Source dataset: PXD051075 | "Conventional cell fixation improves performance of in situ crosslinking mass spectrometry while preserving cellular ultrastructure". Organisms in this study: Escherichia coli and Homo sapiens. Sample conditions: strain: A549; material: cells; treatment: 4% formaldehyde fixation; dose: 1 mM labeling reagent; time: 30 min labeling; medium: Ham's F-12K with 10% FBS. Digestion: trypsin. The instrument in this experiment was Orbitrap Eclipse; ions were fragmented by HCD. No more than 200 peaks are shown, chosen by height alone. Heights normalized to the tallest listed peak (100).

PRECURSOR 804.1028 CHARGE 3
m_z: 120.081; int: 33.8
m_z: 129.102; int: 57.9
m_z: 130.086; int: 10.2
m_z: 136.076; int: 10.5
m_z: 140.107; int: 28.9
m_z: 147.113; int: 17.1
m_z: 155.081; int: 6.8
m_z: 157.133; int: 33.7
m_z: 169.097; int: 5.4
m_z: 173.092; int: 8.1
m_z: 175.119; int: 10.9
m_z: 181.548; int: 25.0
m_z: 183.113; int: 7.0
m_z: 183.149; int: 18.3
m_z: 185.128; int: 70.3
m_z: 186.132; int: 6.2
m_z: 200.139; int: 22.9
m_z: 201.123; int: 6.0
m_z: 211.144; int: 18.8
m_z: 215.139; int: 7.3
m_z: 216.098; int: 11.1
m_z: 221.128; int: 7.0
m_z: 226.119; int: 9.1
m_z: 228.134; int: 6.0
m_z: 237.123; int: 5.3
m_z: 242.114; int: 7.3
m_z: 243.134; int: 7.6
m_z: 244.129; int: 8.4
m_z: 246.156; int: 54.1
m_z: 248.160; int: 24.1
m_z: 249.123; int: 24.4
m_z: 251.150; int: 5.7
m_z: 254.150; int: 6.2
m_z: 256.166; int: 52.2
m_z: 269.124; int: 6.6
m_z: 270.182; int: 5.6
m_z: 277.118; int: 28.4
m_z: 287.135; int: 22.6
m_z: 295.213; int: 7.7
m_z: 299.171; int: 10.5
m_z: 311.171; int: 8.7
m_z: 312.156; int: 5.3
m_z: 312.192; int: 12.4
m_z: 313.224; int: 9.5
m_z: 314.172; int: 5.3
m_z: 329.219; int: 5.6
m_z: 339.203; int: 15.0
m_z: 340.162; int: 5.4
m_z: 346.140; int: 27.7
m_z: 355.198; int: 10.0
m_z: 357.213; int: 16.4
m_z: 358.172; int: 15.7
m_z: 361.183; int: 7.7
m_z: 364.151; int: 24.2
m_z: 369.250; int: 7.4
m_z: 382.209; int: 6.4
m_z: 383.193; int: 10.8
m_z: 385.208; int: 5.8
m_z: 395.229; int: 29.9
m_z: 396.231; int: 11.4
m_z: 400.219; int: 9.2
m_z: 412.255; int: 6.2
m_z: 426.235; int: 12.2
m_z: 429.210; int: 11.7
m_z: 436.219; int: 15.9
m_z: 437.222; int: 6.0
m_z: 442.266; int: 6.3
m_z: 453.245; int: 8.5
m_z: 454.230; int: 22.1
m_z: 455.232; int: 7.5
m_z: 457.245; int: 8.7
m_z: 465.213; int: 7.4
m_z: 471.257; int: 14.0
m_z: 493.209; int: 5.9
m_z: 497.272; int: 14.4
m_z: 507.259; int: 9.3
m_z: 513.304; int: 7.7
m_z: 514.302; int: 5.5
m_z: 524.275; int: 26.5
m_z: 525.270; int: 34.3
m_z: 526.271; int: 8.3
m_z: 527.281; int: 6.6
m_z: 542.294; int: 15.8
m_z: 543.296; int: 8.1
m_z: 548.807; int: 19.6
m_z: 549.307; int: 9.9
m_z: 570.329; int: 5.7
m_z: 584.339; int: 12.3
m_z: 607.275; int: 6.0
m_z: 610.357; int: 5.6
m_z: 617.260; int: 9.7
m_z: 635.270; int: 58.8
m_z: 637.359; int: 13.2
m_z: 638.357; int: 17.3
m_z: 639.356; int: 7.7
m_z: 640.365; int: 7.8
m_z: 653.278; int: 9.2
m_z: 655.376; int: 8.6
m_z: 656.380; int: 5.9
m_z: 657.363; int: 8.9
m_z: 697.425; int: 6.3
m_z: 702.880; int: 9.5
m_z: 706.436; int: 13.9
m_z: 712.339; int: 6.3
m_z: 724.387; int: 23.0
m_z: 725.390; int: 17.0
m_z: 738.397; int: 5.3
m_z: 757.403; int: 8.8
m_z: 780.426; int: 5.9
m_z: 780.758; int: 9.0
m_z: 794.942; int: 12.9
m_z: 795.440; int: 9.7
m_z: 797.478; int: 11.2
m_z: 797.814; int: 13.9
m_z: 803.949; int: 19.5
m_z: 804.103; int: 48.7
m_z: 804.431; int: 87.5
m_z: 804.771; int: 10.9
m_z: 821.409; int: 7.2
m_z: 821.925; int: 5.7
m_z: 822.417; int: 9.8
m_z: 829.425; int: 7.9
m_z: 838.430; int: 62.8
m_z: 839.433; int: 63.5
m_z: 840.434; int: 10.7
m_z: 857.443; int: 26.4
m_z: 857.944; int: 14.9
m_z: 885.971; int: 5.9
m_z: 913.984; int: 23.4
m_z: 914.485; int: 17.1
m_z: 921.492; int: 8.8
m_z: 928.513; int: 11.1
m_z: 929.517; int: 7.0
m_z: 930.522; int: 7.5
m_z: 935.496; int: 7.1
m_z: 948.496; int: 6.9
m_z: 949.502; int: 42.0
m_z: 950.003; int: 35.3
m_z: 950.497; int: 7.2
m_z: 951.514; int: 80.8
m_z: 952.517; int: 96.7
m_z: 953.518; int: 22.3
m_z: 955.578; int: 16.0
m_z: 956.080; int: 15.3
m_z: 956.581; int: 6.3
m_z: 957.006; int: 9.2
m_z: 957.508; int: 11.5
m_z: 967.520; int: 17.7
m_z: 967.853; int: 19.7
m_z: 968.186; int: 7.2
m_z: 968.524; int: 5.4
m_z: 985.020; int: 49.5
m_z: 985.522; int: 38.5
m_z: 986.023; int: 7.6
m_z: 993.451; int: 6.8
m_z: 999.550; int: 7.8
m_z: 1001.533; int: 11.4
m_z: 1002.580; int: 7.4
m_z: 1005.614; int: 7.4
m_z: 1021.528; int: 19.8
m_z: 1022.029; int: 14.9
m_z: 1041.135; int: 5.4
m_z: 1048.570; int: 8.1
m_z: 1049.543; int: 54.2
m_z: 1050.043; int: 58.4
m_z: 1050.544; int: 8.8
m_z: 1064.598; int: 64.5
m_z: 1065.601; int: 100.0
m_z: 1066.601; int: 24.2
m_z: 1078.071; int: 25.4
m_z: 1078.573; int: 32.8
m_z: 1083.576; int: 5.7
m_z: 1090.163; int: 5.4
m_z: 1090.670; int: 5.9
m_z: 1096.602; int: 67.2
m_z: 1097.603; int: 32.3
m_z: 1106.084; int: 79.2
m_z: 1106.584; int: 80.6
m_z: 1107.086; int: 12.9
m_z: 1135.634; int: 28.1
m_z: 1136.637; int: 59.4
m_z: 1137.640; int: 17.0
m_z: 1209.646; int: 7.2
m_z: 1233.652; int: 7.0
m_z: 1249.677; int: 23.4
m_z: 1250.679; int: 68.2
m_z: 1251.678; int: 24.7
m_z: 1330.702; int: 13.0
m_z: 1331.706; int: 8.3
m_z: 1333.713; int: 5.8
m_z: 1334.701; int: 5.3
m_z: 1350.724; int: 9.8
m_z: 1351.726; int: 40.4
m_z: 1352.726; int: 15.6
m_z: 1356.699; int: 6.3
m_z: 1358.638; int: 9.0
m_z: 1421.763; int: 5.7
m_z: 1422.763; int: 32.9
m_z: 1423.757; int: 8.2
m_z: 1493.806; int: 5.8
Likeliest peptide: no reliable match